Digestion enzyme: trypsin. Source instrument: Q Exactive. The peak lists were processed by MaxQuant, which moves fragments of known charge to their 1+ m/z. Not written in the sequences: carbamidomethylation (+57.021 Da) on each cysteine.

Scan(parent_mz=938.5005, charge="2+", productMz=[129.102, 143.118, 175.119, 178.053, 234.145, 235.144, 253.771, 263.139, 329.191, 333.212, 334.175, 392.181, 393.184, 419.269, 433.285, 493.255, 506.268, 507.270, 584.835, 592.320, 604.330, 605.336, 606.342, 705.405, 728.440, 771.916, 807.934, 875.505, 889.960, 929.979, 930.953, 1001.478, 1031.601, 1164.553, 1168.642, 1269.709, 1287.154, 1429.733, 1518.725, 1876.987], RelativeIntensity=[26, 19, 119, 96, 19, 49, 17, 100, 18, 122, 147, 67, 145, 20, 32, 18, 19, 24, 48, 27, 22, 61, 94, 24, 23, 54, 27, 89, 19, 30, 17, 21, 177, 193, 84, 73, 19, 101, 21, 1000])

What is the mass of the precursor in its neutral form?
In daltons, 1874.986, from (m/z − 1.00728) × 2.

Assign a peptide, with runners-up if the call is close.
VYAICTHGVFSGPALKR - 0.99

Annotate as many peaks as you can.
y1 (175.119) | a2 (235.144) | b2 (263.139) | b3 (334.175) | y11²⁺ (584.835) | y7 (728.440) | y14²⁺ (771.916) | y8 (875.505) | precursor-NH3²⁺ (929.979) | b9 (1001.478) | y10 (1031.601) | y11 (1168.642) | y12 (1269.709) | y13 (1429.733)

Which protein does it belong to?
ribose-phosphate diphosphokinase (NEMVEDRAFT_v1g180130, A7RNC7), residues 244 to 260.

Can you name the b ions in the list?
b2, b3 and b9.

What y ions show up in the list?
y1, y7, y8, y10, y11, y12, y13 and y14.

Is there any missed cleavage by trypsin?
n = 1; after K16.